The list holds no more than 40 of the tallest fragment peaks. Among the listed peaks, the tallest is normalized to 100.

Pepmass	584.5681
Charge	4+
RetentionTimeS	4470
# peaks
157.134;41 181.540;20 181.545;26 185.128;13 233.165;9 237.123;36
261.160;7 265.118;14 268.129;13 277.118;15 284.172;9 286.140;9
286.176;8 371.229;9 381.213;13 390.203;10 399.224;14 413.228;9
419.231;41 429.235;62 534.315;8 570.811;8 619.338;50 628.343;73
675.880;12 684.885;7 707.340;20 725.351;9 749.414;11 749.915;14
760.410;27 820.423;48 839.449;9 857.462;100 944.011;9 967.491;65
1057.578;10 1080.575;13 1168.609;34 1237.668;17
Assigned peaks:
157.134,a(2)
185.128,b(2)
233.165,int IF-CO
237.123,int TY-CO
261.160,int IF
265.118,int TY
268.129,int PT(-h2o)S
277.118,int FE
284.172,y(2)
286.176,b(3)
381.213,int LPT(-h2o)S
390.203,int FEI
413.228,y(11) 3+
429.235,y(7) 2+
534.315,y(4)
570.811,y(10) 2+
619.338,y(11) 2+
675.880,y(12) 2+
707.340,b(6)-H2O
725.351,b(6)
749.414,y(13) 2+
749.915,y(13) 2+ iso1
760.410,y(6)
820.423,b(7)-H2O
839.449,y(7)-H2O
857.462,y(7)
944.011,y(16) 2+
967.491,b(8)-H2O
1057.578,y(9)
1080.575,b(9)-H2O
1237.668,y(11)
Peptide call: AITYFEIFLPT(-h2o)SLPPELHHK
How sure: 85%
Formula: C114H167N25O28
Theoretical neutral mass: 2334.2412 Da
Cleavages seen: 13 of 19
Source protein: Proteasome activator complex subunit 4 (PSME4, Q14997)
Location: 210-229

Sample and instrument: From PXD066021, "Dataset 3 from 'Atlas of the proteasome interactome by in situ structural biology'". This one is from Homo sapiens. SDA in situ photo-crosslinking, streptavidin pulldown of RPN11-tagged proteasomes, TEV elution, digestion, peptide SEC then SCX fractionation, Orbitrap Eclipse with FAIMS and BoxCar acquisition. Recorded for this sample: strain: HCT116; material: cells; genotype: RPN11 biotin-TEV tagged knock-in; treatment: in situ SDA UV crosslinking. Protease: trypsin. These spectra were measured on Orbitrap Eclipse.